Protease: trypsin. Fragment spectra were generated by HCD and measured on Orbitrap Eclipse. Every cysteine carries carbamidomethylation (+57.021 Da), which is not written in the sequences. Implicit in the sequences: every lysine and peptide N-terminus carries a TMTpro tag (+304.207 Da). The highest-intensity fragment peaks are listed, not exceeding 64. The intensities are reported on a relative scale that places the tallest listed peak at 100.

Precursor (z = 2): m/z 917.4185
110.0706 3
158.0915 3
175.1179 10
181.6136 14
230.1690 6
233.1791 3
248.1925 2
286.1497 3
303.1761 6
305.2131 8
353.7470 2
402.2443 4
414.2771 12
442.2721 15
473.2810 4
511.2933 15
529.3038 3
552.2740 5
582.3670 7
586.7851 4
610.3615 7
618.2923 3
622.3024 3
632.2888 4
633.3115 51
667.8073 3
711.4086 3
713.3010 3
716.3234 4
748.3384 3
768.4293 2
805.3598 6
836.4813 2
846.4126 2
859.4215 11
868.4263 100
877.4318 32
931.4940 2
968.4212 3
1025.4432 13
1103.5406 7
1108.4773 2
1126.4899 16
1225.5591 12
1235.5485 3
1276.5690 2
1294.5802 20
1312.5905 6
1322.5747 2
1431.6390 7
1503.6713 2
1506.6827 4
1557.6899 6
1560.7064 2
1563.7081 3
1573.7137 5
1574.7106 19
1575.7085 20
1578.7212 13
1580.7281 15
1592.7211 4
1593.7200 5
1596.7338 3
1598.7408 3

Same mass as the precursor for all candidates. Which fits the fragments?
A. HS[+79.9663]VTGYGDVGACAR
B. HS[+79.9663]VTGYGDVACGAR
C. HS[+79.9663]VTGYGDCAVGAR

HS[+79.9663]VTGYGDCAVGAR (C).

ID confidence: 99%
Fragment assignments: 175.1179 -> y1, 303.1761 -> y3, 402.2443 -> y4, 473.2810 -> y5, 633.3115 -> y6, 748.3384 -> y7, 805.3598 -> y8, 968.4212 -> y9, 1025.4432 -> y10, 1126.4899 -> y11, 1225.5591 -> y12, 442.2721 -> b1, 158.0915 -> y1-17, 286.1497 -> y3-17, 1108.4773 -> y11-18, 1294.5802 -> y13-98, 511.2933 -> b2-98, 610.3615 -> b3-98, 711.4086 -> b4-98, 768.4293 -> b5-98, 931.4940 -> b6-98, 1103.5406 -> b8-98, 552.2740 -> b8-98(2+), 632.2888 -> b9-98(2+), 667.8073 -> b10-98(2+), 414.2771 -> a1, 868.4263 -> precursor-98(2+), 110.0706 -> Imm-H, 305.2131 -> whole tag